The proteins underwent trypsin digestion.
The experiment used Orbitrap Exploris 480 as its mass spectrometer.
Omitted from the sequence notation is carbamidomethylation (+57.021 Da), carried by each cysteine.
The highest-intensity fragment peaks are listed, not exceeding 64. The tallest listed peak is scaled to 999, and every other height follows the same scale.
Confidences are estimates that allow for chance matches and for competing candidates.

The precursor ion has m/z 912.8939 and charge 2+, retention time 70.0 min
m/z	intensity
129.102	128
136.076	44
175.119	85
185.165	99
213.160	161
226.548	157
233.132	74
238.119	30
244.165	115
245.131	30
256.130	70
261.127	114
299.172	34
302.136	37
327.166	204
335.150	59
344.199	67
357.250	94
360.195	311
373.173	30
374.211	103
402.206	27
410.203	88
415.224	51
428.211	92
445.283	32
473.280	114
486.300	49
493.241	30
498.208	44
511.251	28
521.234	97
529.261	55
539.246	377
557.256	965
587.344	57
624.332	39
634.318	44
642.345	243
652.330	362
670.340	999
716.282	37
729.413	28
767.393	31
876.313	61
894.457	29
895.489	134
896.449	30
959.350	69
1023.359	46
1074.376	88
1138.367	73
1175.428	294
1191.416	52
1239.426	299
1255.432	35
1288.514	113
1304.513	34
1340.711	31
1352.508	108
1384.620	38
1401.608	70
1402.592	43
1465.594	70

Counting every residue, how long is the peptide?
14 residues.

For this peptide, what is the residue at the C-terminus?
Arginine, symbol R.

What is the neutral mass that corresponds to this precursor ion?
1823.773 Da, which is the difference m/z − 1.00728 multiplied by 2.

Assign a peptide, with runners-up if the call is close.
VLM[+15.9949]LITDM[+15.9949]CSMYCR (confidence 99%)

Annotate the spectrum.
136.076: immonium Y, 175.119: y1, 185.165: a2, 213.160: b2, 335.150: y2, 360.195: b3, 374.211: internal-LM[+15.9949]L, 445.283: a4, 473.280: b4, 498.208: y3, 716.282: y5, 876.313: y6, 959.350: y7-CH4SO, 1023.359: y7, 1074.376: y8-CH4SO, 1138.367: y8, 1175.428: y9-CH4SO, 1239.426: y9, 1288.514: y10-CH4SO, 1352.508: y10, 1465.594: y11